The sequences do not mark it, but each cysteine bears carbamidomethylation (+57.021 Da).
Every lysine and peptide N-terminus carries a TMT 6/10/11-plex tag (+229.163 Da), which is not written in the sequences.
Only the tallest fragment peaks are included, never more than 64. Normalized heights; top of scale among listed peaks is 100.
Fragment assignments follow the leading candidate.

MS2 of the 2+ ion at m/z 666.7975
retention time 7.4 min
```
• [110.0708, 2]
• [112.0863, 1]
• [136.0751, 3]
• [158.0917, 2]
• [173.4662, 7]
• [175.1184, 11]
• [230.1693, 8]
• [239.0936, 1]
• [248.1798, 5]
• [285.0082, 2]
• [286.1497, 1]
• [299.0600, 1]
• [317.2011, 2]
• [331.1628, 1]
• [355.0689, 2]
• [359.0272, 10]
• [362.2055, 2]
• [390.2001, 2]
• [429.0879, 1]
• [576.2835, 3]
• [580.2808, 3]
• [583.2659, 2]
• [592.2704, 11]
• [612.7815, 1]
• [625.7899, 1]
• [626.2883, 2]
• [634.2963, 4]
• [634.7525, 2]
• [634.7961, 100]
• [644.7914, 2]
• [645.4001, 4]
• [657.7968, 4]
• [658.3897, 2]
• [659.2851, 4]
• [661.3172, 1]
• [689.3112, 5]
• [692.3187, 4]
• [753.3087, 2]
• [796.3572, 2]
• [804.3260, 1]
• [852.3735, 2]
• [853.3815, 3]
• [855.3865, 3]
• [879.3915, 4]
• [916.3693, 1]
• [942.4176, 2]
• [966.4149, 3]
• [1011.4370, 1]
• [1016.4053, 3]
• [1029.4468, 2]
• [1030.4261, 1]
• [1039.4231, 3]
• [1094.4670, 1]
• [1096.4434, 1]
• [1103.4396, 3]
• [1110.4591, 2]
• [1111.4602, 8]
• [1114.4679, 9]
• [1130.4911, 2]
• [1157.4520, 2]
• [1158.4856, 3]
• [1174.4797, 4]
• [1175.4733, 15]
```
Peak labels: y1 (175.12); y4 (580.28); y6 (796.36); b1 (390.20); b4 (753.31); b5 (916.37); b6 (1030.43); b7 (1158.49); y1-17 (158.09); y2-17 (286.15); y7-64 (879.39); b4-64 (689.31); b5-64 (852.37); b6-64 (966.41); a1 (362.21); parent-64^2+ (634.80); parent-18^2+ (657.80); imm(R-17) (112.09); imm(Y) (136.08); cleaved tag (230.17)
Best candidate: CM(+15.99)SEYNQR
Est. probability: 90%
Mods: oxidation on M2
Formula: C50[13C]4H86N15[15N]O19S2
Cleavages seen: 6 of 7
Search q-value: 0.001
Taxon: Chaetomium thermophilum

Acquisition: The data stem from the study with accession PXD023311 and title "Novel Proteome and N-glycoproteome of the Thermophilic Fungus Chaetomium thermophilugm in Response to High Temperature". The biological material was derived from Thermochaetoides thermophila. Conditions of this sample: strain: CGMCC 3.17990; material: mycelium; medium: CCM medium; time: 3 days growth; temperature: 30, 50 and 55 °C mixed in one TMT set; fraction: 14. Digest: trypsin. MS instrument: Q Exactive Plus | fragmentation: HCD.